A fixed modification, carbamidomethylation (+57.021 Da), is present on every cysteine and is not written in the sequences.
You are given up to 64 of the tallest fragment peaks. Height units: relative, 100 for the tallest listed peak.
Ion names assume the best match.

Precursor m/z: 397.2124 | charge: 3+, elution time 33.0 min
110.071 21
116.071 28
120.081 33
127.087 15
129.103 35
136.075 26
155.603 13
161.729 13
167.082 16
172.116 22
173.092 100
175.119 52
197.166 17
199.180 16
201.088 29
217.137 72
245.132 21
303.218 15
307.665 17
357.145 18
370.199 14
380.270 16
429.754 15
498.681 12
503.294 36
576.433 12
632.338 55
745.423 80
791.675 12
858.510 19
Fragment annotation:
- y1+ +R, 175.119
- y2+ +K, 303.218
- y4+ +EA, 503.294
- y5+ +E, 632.338
- y6+ +L, 745.423
- y7+ +L, 858.510
- y7++, 429.754
- b2+ +AE, 201.088
- y5-H2O++, 307.665
- a2+, 173.092
- int. ML-CO, 217.137
- int. ML, 245.132
Leading candidate: AEMLLEEAKR [0.99]
Theoretical neutral mass: 1188.6173 Da
Order not fixed by the main ion series: A1-E2, E7-A8

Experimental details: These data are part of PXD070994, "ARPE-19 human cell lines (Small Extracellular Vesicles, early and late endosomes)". The biological source of the sample is Homo sapiens. Recorded for this sample: strain: ARPE-19; material: late endosomes; genotype: wild type. Enzymatic digestion was performed using trypsin. Instrument of acquisition: Q Exactive HF.